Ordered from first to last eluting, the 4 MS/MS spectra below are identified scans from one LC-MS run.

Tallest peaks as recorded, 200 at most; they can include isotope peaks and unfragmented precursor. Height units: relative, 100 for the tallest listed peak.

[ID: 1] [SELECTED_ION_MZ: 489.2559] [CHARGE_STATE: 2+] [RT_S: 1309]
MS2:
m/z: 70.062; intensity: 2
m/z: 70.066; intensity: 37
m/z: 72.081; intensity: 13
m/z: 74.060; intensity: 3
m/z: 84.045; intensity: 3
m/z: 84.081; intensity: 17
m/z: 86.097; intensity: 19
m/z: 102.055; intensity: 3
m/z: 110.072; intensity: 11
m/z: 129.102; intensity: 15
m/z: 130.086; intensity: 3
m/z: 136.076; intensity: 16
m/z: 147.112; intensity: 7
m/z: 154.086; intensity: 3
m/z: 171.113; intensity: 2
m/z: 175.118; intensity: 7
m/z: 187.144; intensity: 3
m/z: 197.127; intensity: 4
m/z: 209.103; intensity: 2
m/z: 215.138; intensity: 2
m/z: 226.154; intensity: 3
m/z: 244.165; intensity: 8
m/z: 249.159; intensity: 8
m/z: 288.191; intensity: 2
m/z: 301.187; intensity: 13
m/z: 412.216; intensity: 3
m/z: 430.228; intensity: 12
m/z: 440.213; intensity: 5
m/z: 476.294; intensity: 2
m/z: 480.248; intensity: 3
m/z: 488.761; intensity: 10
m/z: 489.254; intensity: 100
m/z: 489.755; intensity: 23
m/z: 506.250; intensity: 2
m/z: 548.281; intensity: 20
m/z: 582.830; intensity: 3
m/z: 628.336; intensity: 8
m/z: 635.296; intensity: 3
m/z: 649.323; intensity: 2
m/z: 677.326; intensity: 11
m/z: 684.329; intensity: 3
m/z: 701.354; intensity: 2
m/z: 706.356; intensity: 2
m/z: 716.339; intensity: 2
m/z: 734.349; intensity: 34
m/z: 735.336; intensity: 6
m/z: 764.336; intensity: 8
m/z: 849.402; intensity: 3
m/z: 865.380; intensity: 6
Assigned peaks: 70.066 -> Imm-P, 84.045 -> Imm-E-H2O, 84.081 -> Imm-K-NH3, 86.097 -> Imm-L/I, 102.055 -> Imm-E, 129.102 -> y1-H2O, 130.086 -> y1-NH3, 136.076 -> Imm-Y, 147.112 -> y1, 226.154 -> y2-H2O, 244.165 -> y2, 249.159 -> a2, 301.187 -> y3, 412.216 -> y4-H2O, 430.228 -> y4, 480.248 -> precursor-H2O(2+), 489.254 -> precursor(2+), 489.755 -> precursor(2+) isotope, 548.281 -> b4, 677.326 -> b5, 684.329 -> y6-NH3, 701.354 -> y6, 716.339 -> b6-H2O, 734.349 -> b6
Potential peptides:
1. YIRDEGPK [99%]
Formula: C43H68N12O14
Backbone bonds with an ion: 5 of 7

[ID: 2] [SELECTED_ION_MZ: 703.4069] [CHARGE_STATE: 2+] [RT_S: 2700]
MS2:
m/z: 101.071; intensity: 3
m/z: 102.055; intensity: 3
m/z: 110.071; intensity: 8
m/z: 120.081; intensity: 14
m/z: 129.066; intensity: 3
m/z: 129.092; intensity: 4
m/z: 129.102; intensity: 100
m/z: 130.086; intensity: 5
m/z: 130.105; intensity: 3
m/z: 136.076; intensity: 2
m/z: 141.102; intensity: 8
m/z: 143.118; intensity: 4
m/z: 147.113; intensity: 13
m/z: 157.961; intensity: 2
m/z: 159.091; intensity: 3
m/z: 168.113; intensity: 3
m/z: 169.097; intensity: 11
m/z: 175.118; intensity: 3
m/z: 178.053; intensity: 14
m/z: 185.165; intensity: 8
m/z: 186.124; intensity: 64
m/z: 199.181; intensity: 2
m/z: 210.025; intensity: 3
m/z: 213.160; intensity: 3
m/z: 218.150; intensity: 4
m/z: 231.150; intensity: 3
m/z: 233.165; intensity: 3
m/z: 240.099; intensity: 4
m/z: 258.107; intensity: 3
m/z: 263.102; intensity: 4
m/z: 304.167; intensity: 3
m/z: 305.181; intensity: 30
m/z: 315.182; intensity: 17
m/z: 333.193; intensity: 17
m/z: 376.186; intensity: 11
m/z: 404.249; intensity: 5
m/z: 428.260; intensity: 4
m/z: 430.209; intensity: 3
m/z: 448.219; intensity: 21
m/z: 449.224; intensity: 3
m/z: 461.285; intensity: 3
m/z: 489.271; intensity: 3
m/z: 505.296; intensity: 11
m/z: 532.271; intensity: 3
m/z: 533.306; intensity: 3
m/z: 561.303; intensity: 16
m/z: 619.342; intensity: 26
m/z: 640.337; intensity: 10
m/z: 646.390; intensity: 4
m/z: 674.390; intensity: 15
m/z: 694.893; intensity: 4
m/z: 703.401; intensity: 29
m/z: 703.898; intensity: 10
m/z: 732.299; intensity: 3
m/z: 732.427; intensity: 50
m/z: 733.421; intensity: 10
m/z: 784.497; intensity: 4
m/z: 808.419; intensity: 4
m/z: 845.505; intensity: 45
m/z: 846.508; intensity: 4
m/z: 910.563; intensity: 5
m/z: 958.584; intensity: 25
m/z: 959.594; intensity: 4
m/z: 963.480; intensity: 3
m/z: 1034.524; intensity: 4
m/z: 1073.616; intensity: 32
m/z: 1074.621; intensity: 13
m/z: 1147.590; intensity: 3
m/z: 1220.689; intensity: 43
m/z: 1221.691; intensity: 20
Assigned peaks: 120.081 -> Imm-F, 129.102 -> y1-H2O, 130.086 -> y1-NH3, 130.105 -> y1-H2O isotope, 147.113 -> y1, 168.113 -> b2-H2O, 169.097 -> b2-NH3, 186.124 -> b2, 218.150 -> y2, 263.102 -> int. FD, 305.181 -> y3, 315.182 -> b3-H2O, 333.193 -> b3, 376.186 -> int. FDL, 404.249 -> y4, 430.209 -> b4-H2O, 448.219 -> b4, 449.224 -> b4 isotope, 489.271 -> int. FDLI, 505.296 -> y5, 533.306 -> a5, 561.303 -> b5, 619.342 -> y6, 646.390 -> a6, 674.390 -> b6, 694.893 -> precursor-NH3(2+), 703.401 -> precursor(2+), 703.898 -> precursor(2+) isotope, 732.427 -> y7, 845.505 -> y8, 846.508 -> y8 isotope, 958.584 -> y9, 959.594 -> y9 isotope, 1073.616 -> y10, 1074.621 -> y10 isotope, 1220.689 -> y11, 1221.691 -> y11 isotope
Potential peptides:
1. GKFDLILNTVSAK [99%]
Formula: C64H108N16O19
Backbone bonds with an ion: 11 of 12

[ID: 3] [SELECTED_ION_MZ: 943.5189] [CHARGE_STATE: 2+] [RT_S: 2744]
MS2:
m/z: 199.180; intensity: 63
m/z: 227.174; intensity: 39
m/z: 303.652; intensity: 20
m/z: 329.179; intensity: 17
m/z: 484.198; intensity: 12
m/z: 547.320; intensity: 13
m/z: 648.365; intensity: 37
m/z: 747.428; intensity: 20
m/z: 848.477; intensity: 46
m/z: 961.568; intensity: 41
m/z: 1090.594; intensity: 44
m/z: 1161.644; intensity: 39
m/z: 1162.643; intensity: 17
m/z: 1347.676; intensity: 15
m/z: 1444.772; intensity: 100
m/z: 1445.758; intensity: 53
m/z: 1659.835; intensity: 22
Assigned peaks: 199.180 -> a2, 227.174 -> b2, 329.179 -> int. IAGS, 484.198 -> int. PDAAE, 547.320 -> y5, 648.365 -> y6, 747.428 -> y7, 848.477 -> y8, 961.568 -> y9, 1090.594 -> y10, 1161.644 -> y11, 1162.643 -> y11 isotope, 1444.772 -> y14, 1659.835 -> y17
Potential peptides:
1. LIAGSPDAAELTVTGTTLR [99%]
Formula: C81H140N22O29
Backbone bonds with an ion: 9 of 18

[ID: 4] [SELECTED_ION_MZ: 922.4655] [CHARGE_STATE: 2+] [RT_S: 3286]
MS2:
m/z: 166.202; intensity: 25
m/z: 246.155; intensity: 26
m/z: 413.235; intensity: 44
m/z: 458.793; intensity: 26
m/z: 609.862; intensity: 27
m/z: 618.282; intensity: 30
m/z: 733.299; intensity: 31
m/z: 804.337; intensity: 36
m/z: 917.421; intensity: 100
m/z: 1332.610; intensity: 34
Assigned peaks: 246.155 -> y2, 413.235 -> b4, 618.282 -> y6, 733.299 -> y7, 804.337 -> y8, 917.421 -> y9, 1332.610 -> y12
Potential peptides:
1. VLEAVQTWLADAADDAR [90%]
Formula: C80H126N22O28
Backbone bonds with an ion: 7 of 16

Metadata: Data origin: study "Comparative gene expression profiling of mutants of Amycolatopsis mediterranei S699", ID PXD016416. Organism: Amycolatopsis mediterranei S699. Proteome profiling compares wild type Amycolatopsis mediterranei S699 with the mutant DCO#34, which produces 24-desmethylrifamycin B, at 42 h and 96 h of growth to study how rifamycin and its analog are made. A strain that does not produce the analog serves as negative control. Sample details: material: cells. Protease: trypsin. Recorded on Q Exactive.